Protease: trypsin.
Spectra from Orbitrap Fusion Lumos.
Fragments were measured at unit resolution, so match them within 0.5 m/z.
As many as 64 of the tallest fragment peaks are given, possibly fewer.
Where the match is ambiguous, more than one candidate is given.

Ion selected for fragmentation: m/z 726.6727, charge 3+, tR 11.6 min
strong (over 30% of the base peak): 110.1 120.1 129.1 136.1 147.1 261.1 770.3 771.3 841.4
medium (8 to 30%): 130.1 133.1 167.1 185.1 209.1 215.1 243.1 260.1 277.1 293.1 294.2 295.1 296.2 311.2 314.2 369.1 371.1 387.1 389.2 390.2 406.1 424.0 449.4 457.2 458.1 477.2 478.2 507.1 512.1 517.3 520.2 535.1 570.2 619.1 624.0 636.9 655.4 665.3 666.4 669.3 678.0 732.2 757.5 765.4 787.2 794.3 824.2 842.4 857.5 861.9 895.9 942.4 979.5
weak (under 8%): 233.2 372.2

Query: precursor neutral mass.
2176.996 Da, i.e. (m/z − 1.00728) × 3.

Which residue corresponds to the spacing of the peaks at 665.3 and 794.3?
Here the gap is 129.0, a match for glutamate (E) with its residue mass of 129.0.

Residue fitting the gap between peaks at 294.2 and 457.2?
Gap of 163.0 observed, consistent with residue mass 163.1 for tyrosine (Y).

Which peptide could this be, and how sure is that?
KMEYLEFVC(cam)HAPSEYFK
Confidence in the match: 0.99

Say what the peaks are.
110.1 [immonium H]; 120.1 [immonium F]; 129.1 [y1-H2O]; 136.1 [immonium Y]; 147.1 [y1]; 243.1 [b2-NH3]; 260.1 [b2]; 277.1 [y2-NH3 or b4(2+)]; 294.2 [y2]; 371.1 [b3-H2O]; 389.2 [b3]; 457.2 [y3]; 570.2 [y9(2+)]; 665.3 [b5]; 666.4 [b5 iso1]; 669.3 [b10(2+)]; 757.5 [y12(2+)]; 770.3 [y6]; 771.3 [y6 iso1]; 794.3 [b6]; 841.4 [y7]; 861.9 [b14(2+)]